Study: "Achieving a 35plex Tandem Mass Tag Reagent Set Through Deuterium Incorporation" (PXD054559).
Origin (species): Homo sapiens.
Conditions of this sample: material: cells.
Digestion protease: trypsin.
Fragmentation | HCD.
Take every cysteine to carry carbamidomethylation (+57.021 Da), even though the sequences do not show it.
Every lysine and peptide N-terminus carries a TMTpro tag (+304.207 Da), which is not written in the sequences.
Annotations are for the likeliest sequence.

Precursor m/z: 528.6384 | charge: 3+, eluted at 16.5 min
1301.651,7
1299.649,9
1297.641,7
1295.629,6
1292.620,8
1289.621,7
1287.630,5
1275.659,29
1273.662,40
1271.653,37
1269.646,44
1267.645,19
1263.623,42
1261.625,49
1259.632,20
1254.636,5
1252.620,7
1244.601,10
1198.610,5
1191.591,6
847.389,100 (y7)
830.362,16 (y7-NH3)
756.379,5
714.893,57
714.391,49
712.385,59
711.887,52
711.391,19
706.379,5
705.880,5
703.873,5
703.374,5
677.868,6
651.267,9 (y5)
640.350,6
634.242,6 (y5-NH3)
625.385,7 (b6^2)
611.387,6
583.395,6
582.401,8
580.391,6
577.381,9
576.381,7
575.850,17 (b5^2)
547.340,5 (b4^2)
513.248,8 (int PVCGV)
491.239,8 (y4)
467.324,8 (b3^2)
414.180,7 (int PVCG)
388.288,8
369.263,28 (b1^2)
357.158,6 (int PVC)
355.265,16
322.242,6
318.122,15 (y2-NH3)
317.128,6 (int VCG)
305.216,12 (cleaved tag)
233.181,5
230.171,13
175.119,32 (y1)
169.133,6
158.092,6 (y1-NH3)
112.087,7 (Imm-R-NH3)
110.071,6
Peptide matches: {"KPVCGVCR": 0.99}
Mods: only the fixed ones
Molecular formula: C55[13C]14H120N16[15N]4O17S2
Precursor mass error: +0.1 ppm
Bond coverage: 6 of 7
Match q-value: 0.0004
Protein match: E3 ubiquitin-protein ligase RNF114 (RNF114, Q9Y508)
Residues: 61-68
Taxon: Homo sapiens
Measured neutral mass: 1582.893 Da
Residues the ladder does not order: P2-V3